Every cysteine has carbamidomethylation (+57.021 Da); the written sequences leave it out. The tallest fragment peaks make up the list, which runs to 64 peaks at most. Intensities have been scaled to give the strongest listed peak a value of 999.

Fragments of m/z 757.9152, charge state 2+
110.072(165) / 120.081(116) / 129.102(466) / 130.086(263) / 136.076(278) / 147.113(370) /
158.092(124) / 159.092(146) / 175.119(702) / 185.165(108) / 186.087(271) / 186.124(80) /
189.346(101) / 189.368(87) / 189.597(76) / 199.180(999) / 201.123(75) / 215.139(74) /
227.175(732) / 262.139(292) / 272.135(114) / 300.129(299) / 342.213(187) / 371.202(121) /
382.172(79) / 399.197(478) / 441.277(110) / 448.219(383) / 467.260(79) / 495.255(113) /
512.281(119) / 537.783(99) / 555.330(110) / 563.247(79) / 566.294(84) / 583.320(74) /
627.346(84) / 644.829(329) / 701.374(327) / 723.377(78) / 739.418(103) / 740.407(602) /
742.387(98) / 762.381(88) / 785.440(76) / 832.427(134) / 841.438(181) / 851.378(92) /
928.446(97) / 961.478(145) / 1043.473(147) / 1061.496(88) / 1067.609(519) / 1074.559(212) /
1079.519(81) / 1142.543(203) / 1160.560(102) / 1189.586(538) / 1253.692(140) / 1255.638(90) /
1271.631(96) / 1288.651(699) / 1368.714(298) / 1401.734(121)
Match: ILVDLERLDWDK
P(correct): 0.99
Competing matches: n/a
Modifications: none
Formula: C69H111N17O21
Explained intensity: 54%
Backbone bonds with an ion: 10 of 11
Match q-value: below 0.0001
Observed mass: 1513.816 Da
Order taken from the database: R7-L8
Fragment matches: {"y1 +K": 147.113, "y2 +D": 262.139, "y3 +W": 448.219, "y4 +D": 563.247, "y6 +RL": 832.427, "y7 +E": 961.478, "y8 +L": 1074.559, "y8^2": 537.783, "y9 +D": 1189.586, "y10 +V": 1288.651, "y10^2": 644.829, "y11 +L": 1401.734, "y11^2": 701.374, "b2 +IL": 227.175, "b9": 1067.609, "b10 +W": 1253.692, "b10^2": 627.346, "b11 +D": 1368.714, "y1-H2O": 129.102, "y1-NH3": 130.086, "y10-NH3": 1271.631, "a2": 199.180, "imm(W)": 159.092}

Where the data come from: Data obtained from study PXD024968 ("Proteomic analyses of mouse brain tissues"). The sample was sourced from Mus musculus. The sample was digested using trypsin. Mass spectrometer Q Exactive HF, fragmentation HCD.